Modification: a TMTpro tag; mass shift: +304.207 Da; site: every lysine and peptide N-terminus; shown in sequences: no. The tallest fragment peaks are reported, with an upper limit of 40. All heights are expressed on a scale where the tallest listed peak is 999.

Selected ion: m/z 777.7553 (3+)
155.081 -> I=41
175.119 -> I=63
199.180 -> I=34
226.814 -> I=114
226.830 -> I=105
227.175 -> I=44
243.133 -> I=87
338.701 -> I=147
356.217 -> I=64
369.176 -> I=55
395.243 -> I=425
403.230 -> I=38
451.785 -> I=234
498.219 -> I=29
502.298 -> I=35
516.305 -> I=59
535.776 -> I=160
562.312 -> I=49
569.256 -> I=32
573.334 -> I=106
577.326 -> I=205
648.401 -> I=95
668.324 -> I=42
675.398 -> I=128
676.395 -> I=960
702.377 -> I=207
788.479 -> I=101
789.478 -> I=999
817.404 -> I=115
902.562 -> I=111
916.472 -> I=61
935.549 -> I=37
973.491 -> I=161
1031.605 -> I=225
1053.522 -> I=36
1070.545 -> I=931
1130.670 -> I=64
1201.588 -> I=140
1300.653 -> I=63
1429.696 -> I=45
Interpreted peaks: 175.119 = y1; 403.230 = y3; 502.298 = y4; 573.334 = y5; 702.377 = y6; 817.404 = y7; 916.472 = y8; 973.491 = y9; 1070.545 = y10; 535.776 = y10^2; 1201.588 = y11; 1300.653 = y12; 1429.696 = y13; 577.326 = b4; 676.395 = b5; 789.478 = b6; 902.562 = b7; 1031.605 = b8; 1130.670 = b9; 1053.522 = y10-NH3; 648.401 = a5; 155.081 = PG internal; 199.180 = LI-CO internal; 227.175 = LI internal; 243.133 = IE internal; 356.217 = LIE internal; 369.176 = PGVD internal; 498.219 = PGVDE internal; 569.256 = PGVDEA internal
Best candidate: SAGGVLIEVMPGVDEAVVER 99%
Error: -1.5 ppm
Bonds covered: 15 of 19
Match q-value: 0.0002
Organism: Bdellovibrio bacteriovorus
Neutral mass: 2330.244 Da
Order not fixed by the main ion series: S1-G4, V18-E19

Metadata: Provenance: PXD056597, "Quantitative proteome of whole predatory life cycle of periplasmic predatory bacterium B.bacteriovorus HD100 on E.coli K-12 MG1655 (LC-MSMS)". Sample: Bdellovibrio bacteriovorus HD100. Conditions of this sample: strain: HD100 and K-12 MG1655; material: cell pellet; genotype: wild type; medium: Ca/HEPES buffer. The proteins underwent trypsin digestion. Tandem mass spectra were obtained on Orbitrap Fusion Lumos.